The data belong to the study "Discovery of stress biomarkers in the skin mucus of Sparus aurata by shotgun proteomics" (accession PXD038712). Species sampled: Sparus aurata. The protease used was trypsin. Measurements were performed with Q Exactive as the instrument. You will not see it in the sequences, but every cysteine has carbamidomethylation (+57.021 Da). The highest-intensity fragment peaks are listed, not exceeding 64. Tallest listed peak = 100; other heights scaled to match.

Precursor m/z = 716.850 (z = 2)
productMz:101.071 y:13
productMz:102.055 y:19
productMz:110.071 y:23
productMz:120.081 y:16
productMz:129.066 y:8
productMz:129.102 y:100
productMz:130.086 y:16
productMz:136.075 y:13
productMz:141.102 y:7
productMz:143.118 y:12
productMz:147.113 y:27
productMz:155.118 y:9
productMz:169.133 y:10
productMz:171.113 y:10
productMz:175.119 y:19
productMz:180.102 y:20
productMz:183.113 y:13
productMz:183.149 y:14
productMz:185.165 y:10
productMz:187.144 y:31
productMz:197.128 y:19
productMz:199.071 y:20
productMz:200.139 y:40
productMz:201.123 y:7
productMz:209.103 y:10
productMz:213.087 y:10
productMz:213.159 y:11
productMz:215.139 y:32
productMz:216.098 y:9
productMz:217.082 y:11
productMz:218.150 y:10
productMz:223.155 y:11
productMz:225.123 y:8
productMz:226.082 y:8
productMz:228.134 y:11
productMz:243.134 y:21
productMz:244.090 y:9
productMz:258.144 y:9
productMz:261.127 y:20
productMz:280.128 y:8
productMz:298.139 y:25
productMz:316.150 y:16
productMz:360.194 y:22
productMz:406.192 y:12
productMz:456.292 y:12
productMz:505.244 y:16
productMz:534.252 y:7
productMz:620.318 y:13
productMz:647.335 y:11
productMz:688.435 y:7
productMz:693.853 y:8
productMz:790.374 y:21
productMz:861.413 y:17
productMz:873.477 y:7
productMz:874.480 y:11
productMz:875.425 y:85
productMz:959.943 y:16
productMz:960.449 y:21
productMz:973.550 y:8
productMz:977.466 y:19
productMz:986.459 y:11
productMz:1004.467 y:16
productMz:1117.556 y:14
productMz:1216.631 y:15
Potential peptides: {"ESVLEPMLQGSDK": 0.99}
Modified residues: none
Elemental formula: C60H101N15O23S
Source protein: DNA topoisomerase 2 (TOP2B, A0A671W9N2)
Species: Sparus aurata
Fragment ions: 129.102 y1-H2O | 875.425 y8 | 147.113 y1 | 298.139 b3-H2O | 199.071 b2-H2O | 102.055 a1 | 130.086 y1-NH3 | 316.150 b3 | 1004.467 y9 | 1216.631 y11 | 1117.556 y10 | 101.071 immonium Q | 406.192 y4 | 217.082 b2 | 647.335 y6 | 986.459 y9-H2O | 534.252 y5